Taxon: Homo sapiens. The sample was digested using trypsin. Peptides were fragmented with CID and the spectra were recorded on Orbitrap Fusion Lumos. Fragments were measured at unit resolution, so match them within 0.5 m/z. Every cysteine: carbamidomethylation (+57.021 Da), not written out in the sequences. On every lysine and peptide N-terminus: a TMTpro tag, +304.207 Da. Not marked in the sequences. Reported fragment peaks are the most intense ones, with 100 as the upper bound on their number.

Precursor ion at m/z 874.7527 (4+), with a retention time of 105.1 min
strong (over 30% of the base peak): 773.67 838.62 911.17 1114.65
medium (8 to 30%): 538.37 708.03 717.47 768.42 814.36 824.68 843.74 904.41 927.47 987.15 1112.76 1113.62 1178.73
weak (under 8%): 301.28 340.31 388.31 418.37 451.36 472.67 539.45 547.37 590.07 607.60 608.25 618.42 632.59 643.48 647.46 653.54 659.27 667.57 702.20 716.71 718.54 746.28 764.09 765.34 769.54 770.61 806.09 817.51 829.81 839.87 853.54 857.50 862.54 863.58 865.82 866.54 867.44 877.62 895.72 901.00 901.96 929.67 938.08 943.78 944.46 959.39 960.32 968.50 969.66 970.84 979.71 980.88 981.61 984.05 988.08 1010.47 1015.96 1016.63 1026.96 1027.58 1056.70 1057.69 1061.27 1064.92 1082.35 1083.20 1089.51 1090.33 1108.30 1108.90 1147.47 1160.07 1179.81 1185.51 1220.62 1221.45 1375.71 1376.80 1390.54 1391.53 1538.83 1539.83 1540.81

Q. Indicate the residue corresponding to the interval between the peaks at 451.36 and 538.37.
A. A gap of 87.01 fits serine (S), residue mass 87.03.

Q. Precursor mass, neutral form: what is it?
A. From (m/z − 1.00728) × 4 we get 3494.982 Da.

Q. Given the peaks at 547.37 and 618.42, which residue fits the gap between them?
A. The separation is 71.05, consistent with alanine (A) at residue mass 71.04.

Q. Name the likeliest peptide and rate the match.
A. LEAVPLEFGDYHPLKPITVTESK
Certainty: secure
Alternatives: n/a

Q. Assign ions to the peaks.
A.
451.36 y(1)
538.37 y(2)
768.42 y(4)
867.44 y(5)
968.50 y(6)
1178.73 y(8)
862.54 y(10)++
911.17 y(11)++
979.71 y(12)++
1061.27 y(13)++
708.03 y(13)+++
1390.54 y(19)++
547.37 b(2)
618.42 b(3)
717.47 b(4)
1056.70 b(7)
1375.71 b(10)
1538.83 b(11)
838.62 b(12)++
773.67 b(15)+++
843.74 b(17)+++
987.15 b(21)+++
904.41 b(19)-H2O+++
814.36 y(16)+++ or b(5)
927.47 y(19)+++ or b(6)
539.45 y(2) isotope
718.54 b(4) isotope
769.54 y(4) isotope
969.66 y(6) isotope
1057.69 b(7) isotope
1179.81 y(8) isotope

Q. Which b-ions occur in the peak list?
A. b2, b3, b4, b7, b10, b11, b12, b15, b17 and b21.

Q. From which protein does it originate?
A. VPS35 endosomal protein-sorting factor-like (VPS35L, Q7Z3J2), residues 22 to 44.